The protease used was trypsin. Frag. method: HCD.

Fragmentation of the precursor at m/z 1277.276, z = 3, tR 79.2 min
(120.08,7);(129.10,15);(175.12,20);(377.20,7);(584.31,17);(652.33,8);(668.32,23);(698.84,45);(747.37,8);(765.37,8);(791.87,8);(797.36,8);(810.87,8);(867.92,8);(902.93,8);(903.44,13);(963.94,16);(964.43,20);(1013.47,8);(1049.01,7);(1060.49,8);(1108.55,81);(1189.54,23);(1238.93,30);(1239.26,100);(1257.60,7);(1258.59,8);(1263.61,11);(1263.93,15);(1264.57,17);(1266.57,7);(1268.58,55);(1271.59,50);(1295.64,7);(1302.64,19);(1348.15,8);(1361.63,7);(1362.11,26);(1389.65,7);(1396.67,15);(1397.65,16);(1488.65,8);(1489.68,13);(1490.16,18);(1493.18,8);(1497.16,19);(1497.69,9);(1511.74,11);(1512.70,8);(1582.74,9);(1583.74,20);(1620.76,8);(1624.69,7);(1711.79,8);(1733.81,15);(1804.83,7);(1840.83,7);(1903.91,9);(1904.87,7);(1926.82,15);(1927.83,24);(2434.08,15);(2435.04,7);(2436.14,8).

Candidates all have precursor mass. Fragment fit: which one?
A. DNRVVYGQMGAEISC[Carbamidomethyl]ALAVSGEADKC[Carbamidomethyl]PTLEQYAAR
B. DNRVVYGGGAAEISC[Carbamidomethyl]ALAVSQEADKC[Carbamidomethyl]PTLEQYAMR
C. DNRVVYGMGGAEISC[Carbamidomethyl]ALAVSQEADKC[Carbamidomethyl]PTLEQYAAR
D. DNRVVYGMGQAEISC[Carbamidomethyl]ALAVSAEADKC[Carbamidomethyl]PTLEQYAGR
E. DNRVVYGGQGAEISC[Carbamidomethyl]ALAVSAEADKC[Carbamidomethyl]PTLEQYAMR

Answer: B
Compare the matched b and y ions: 3 for A, 27 for B, 3 for C, 4 for D and 14 for E.

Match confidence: 99%
Peak annotations: 175.12 is y1; 377.20 is y3; 584.31 is b5; 668.32 is y5; 698.84 is y11^2; 747.37 is b6; 791.87 is y13^2; 797.36 is y6; 810.87 is b16^2; 902.93 is b18^2; 963.94 is y16^2; 1013.47 is y17^2; 1049.01 is y18^2; 1108.55 is y9; 1189.54 is b12; 1238.93 is y34^3; 1239.26 is y34^3+i; 1264.57 is y22^2; 1268.58 is y10; 1271.59 is p-NH3^3; 1302.64 is b13; 1361.63 is b26^2; 1389.65 is b14; 1396.67 is y11; 1582.74 is y13; 1620.76 is b16; 1711.79 is y14; 1733.81 is b17; 1804.83 is b18; 1903.91 is b19